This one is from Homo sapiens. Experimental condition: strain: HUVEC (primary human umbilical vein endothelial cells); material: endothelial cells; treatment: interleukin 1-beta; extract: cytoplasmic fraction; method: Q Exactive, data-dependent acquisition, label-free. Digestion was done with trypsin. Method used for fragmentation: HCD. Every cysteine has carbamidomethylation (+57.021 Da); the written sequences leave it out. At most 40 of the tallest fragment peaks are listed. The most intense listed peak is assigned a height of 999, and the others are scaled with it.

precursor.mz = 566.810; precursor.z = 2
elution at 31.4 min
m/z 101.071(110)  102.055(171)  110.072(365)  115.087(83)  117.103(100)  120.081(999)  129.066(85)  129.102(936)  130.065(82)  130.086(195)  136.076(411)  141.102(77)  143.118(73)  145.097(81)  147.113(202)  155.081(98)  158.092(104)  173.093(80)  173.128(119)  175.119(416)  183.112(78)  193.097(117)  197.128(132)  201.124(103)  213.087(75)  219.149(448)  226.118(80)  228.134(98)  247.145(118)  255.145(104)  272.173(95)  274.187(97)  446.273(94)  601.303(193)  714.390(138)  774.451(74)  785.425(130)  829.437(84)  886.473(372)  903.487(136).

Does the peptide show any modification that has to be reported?
No modifications to list.

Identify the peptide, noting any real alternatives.
#1 FVTAINNTPR [0.99]

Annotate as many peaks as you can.
120.081 = imm(F) | 145.097 = int. TA-CO | 155.081 = int. TA-H2O | 158.092 = y1-NH3+ | 173.093 = int. TA | 173.128 = int. VT-CO | 175.119 = y1+ | 183.112 = int. VT-H2O | 201.124 = int. VT | 219.149 = a2+ | 228.134 = int. IN | 247.145 = b2+ | 255.145 = y2-NH3+ | 272.173 = y2+ | 601.303 = y5+ | 714.390 = y6+ | 785.425 = y7+ | 886.473 = y8+